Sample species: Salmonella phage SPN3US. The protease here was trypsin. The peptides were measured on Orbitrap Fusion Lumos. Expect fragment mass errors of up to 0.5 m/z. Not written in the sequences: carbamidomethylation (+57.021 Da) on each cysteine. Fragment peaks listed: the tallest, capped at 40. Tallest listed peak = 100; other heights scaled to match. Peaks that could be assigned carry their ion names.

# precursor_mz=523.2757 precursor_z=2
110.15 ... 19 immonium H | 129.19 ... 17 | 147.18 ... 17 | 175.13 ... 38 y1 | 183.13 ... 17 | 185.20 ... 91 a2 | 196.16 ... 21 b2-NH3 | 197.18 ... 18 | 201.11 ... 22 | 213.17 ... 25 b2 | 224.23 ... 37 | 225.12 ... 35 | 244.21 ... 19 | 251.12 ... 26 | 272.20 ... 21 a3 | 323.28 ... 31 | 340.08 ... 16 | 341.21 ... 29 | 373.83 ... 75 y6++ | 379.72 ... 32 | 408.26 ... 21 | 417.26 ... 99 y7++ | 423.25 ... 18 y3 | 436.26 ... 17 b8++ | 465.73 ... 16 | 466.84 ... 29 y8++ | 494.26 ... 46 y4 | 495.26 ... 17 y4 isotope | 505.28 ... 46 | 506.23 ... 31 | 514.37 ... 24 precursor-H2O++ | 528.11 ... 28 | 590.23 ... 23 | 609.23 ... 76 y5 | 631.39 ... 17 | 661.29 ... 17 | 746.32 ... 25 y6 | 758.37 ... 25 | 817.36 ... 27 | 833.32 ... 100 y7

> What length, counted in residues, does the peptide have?
Its length is 9 residues.

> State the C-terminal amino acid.
Residue: arginine (R).

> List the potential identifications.
  LVSHDATFR 0.99

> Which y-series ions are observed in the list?
y1, y3, y4, y5, y6, y7 and y8.

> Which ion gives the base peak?
Ion y7 is the peak at m/z 833.32: the last 7 residues (SHDATFR), charge 1+.

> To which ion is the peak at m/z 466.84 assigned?
Peak m/z 466.84 -> y8++: the last 8 residues (VSHDATFR), charge 2+.